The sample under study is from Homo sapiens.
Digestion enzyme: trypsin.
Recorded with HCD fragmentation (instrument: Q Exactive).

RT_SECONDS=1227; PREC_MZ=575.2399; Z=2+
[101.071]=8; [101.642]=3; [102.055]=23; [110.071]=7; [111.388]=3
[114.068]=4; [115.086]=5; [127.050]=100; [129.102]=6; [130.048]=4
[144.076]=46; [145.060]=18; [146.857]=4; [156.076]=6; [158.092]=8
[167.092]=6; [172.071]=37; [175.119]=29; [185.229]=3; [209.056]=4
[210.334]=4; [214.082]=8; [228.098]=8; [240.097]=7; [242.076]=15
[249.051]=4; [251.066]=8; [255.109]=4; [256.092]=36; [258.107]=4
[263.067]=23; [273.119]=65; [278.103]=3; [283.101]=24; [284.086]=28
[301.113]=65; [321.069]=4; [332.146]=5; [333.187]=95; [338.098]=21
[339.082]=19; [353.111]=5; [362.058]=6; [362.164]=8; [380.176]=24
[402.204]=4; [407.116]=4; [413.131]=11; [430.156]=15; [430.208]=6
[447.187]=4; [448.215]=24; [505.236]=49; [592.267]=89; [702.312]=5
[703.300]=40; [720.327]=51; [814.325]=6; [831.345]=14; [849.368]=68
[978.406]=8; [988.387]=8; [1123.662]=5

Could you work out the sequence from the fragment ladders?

Neutral precursor mass: 1148.465 Da, from m/z 575.2399 at charge 2+.

Take water plus a proton (19.018) as the start and read the y series from the C-terminus:
y1 175.119: +156.101 = R
y3 333.187: +158.068 = a gap that could be A + S, or G + T
y4 448.215: +115.028 = D
y5 505.236: +57.021 = G
y6 592.267: +87.031 = S
y7 720.327: +128.060 = Q
y8 849.368: +129.041 = E
y9 978.406: +129.038 = E
Step from the final y ion to the whole peptide (MH+): 171.07 = N with the terminal +57.02

b ions, from the N-terminus, starting at a proton (1.007):
b1 172.071: +171.064 = N with the terminal +57.02
b2 301.113: +129.042 = E
b3 430.156: +129.043 = E

These singly charged ions give only part of the sequence: [Carbamidomethyl]-NEEQSGD<158.068>R.

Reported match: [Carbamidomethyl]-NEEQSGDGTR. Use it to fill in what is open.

Gap 158.068 -> GT (158.069)
Whole peptide: calculated 1148.469 Da, measured 1148.465.

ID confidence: 0.85
Interpreted peaks: imm Q at 101.071, imm E at 102.055, internal-SG-H2O at 127.050, a1 at 144.076, internal-SG at 145.060, y1-NH3 at 158.092, b1 at 172.071, y1 at 175.119, internal-EQ-H2O at 240.097, internal-EQ at 258.107, a2 at 273.119, b2-H2O at 283.101, b2-NH3 at 284.086, b2 at 301.113, y3 at 333.187, b3-NH3 at 413.131, b3 at 430.156, y4-H2O at 430.208, y4 at 448.215, y5 at 505.236, y6 at 592.267, y7-H2O at 702.312, y7-NH3 at 703.300, y7 at 720.327, y8 at 849.368, y9 at 978.406